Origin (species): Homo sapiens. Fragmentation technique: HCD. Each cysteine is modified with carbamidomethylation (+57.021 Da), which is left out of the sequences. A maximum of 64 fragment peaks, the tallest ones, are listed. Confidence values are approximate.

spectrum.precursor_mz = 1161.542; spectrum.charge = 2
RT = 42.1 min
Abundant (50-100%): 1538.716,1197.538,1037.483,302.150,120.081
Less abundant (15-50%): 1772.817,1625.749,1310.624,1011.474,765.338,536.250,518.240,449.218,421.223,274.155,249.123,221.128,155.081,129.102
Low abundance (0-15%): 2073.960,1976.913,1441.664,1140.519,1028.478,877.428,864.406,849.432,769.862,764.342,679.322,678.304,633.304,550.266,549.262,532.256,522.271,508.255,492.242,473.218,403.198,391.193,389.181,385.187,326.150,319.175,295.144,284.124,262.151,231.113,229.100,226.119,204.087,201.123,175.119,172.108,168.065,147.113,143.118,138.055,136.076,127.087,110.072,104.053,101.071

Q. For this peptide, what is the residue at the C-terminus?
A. Glycine (G)

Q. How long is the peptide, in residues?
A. It contains 21 residues.

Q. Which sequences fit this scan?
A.
#1 TFPGFFSPMLGEFVSETESRG: very strong, 99%

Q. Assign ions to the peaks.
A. 319.18 y3, 549.26 y5, 678.30 y6, 765.34 y7, 864.41 y8, 1011.47 y9, 1140.52 y10, 1197.54 y11, 1310.62 y12, 1441.66 y13, 1538.72 y14, 769.86 y14++, 1625.75 y15, 1772.82 y16, 1976.91 y18, 2073.96 y19, 1037.48 y19++, 249.12 b2, 403.20 b4, 550.27 b5, 302.15 y3-NH3, 1028.48 y19-H2O++, 231.11 b2-H2O, 385.19 b4-H2O, 532.26 b5-H2O, 679.32 b6-H2O, 221.13 a2, 522.27 a5, 127.09 internal PG-CO, 155.08 internal PG, 229.10 internal PM, 295.14 internal FF, 449.22 internal FPGF, 536.25 internal PGFFS, 633.30 internal PGFFSP, 104.05 immonium M, 120.08 immonium F

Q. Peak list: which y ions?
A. y3, y5, y6, y7, y8, y9, y10, y11, y12, y13, y14, y15, y16, y18 and y19.